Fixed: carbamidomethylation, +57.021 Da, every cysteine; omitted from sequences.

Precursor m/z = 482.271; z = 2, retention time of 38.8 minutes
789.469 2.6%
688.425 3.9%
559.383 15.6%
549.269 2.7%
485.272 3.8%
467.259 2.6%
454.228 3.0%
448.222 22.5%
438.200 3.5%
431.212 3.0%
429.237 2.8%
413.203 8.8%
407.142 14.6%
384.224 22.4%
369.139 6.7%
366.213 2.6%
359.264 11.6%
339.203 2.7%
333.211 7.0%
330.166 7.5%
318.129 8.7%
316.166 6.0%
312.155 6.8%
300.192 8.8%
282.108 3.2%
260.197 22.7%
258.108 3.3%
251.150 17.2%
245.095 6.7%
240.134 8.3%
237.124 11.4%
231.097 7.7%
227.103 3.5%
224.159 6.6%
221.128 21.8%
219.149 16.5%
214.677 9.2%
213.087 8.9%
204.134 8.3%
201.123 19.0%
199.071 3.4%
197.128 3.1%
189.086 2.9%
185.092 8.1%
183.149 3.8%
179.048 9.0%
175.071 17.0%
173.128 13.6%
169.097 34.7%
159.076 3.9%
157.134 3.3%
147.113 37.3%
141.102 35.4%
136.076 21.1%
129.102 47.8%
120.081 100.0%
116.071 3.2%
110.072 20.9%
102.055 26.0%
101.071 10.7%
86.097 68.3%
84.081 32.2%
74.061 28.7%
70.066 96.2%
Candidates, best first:
#1 SSTESIVLK (confidence 0.99)
Calculated monoisotopic mass: 962.5284 Da
Cleavages seen: 6 of 8
Protein match: ADP-ribosylation factor guanine nucleotide-exchange factor SEC7 (SEC7, P11075)
Position in protein: 1437-1445
Protein's organism: Saccharomyces cerevisiae
Stretches of unproven order: S5-I6
Assignments:
ion	m/z
y1	147.113
y2	260.197
y3	359.264
y5	559.383
y6	688.425
y7	789.469
b2	175.071
y1-H2O	129.102
b3-H2O	258.108
imm T	74.061
imm K-NH3	84.081
imm L/I	86.097
imm E	102.055

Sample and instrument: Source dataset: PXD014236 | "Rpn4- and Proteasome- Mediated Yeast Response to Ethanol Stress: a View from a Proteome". The sample under study is from Saccharomyces cerevisiae. Sample details: medium: YPD. Digest: trypsin. Which instrument? Q Exactive HF.